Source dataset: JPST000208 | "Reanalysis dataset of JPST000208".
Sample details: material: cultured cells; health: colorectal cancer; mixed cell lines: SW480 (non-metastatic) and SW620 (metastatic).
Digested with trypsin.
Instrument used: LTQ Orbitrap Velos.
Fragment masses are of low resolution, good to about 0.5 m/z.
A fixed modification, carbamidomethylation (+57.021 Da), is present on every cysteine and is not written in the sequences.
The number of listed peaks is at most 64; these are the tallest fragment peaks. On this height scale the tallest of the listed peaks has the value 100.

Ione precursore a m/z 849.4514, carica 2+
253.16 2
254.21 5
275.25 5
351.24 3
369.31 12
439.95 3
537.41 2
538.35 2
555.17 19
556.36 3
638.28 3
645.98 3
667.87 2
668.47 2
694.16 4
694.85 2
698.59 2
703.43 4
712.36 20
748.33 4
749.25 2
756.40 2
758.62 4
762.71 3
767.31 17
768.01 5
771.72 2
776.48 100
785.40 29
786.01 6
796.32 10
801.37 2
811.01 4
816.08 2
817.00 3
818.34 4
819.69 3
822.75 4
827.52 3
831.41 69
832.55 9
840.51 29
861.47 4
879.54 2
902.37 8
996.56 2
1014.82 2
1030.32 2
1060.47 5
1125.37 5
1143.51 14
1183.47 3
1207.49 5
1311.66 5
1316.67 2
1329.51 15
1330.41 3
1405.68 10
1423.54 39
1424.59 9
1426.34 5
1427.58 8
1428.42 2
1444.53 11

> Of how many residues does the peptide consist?
Peptide length = 14 residues.

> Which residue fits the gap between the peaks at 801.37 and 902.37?
The step is 101.00; threonine (T) has residue mass 101.05 and matches it.

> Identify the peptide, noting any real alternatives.
RPDADLKTYFTDKK, 99%

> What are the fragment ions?
275.25	y2
555.17	b5
556.36	b5 isotope
638.28	y5
712.36	b12++
767.31	b13-H2O++
776.48	b13++
796.32	b7
801.37	y6
840.51	parent-H2O++
902.37	y7
1060.47	b9
1143.51	y9
1207.49	b10
1311.66	y11-H2O
1329.51	y11
1330.41	y11 isotope
1405.68	b12-H2O
1423.54	b12
1424.59	b12 isotope
1427.58	y12-NH3
1428.42	y12-NH3 isotope
1444.53	y12

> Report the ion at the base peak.
The ion b13++ gives the peak at m/z 776.48; it corresponds to the first 13 residues (RPDADLKTYFTDK), charge 2+.

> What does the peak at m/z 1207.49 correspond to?
The signal at m/z 1207.49 is annotated b10: the first 10 residues (RPDADLKTYF), charge 1+.

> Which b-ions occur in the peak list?
b5, b7, b9, b10, b12 and b13.